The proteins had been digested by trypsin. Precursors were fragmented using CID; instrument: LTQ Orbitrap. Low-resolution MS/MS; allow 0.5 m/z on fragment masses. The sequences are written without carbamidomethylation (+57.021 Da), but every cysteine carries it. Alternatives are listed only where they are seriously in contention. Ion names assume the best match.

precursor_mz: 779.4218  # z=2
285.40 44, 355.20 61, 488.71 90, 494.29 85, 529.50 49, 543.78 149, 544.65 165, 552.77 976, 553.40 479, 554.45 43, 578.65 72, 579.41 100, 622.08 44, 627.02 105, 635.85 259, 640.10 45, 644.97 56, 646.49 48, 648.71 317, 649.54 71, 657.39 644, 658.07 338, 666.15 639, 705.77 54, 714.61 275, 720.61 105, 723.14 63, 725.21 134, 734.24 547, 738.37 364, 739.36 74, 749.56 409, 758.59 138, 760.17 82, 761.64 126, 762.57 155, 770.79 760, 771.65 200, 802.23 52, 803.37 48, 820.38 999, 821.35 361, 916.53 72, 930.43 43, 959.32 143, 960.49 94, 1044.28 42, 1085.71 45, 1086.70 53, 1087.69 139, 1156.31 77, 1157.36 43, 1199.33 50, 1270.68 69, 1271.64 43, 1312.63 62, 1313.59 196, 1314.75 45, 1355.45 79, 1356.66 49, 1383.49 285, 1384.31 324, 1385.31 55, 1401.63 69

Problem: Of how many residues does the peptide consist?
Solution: Peptide length = 13 residues.

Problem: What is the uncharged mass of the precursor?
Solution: In daltons, 1556.829, from (m/z − 1.00728) × 2.

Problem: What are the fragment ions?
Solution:
488.71	y8²⁺
552.77	y9²⁺
666.15	y5
738.37	b6
739.36	b6+i
770.79	p-H2O²⁺
802.23	y7-H2O
820.38	y7
821.35	y7+i
959.32	y8-NH3
960.49	y8-NH3+i
1199.33	b10
1313.59	y11-NH3
1314.75	y11-NH3+i
1383.49	b12

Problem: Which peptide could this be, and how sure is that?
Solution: LNPEKRPGCFLAR, 99%

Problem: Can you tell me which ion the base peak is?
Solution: What appears at m/z 820.38 is y7, namely the last 7 residues (PGCFLAR), charge 1+.

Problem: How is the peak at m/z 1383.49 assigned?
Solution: m/z 1383.49 is labelled b12, which refers to the first 12 residues (LNPEKRPGCFLA), charge 1+.

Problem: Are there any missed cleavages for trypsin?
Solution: 1, on the C-terminal side of K5.